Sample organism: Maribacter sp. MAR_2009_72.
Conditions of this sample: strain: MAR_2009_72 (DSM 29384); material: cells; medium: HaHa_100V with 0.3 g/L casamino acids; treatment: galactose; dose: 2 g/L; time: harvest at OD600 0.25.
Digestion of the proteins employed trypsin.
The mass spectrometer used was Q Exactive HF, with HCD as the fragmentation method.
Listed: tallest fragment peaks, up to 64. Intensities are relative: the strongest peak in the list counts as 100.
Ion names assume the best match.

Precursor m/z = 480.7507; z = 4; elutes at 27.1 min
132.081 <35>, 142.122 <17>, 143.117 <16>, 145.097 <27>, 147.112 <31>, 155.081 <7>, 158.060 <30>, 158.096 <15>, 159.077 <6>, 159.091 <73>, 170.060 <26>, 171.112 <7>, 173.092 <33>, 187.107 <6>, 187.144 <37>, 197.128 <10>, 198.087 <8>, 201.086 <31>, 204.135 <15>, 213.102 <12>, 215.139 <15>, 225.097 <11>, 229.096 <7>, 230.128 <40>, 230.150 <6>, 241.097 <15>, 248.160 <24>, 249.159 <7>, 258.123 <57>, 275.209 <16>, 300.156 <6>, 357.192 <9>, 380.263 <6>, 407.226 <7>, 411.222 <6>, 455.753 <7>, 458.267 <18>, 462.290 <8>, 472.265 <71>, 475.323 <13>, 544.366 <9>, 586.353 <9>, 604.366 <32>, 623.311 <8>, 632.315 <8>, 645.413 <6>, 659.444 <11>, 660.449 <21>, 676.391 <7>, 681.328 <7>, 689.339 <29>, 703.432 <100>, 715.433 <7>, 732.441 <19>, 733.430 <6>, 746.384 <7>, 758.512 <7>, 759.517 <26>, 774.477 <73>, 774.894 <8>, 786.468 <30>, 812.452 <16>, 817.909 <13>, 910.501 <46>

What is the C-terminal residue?
Residue: lysine (K).

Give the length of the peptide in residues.
18 amino acid residues.

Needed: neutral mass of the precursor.
The neutral mass is 1918.974 Da, from (m/z − 1.00728) × 4.

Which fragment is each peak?
147.112,y1 +K
248.160,y2 +T
462.290,y4 +TI
676.391,y6 +DV
407.226,y7(2+) +H
910.501,y8 +P
455.753,y8(2+)
632.315,y11(2+) +ESH
689.339,y12(2+) +N
817.909,y15(2+) +SGI
215.139,b2 +IT
230.150,y2-H2O
623.311,y11-H2O(2+)
197.128,b2-H2O
187.144,a2

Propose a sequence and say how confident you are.
ITASGINESHPHDVTITK (prob. 0.99)

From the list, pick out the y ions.
y1, y2, y4, y6, y7, y8, y11, y12 and y15.

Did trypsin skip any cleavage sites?
None.

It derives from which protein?
Inosine-5'-monophosphate dehydrogenase (guaB, A0ABY0ULX7, Maribacter dokdonensis), residues 466 to 483 (other genes whose proteins hold it: 1).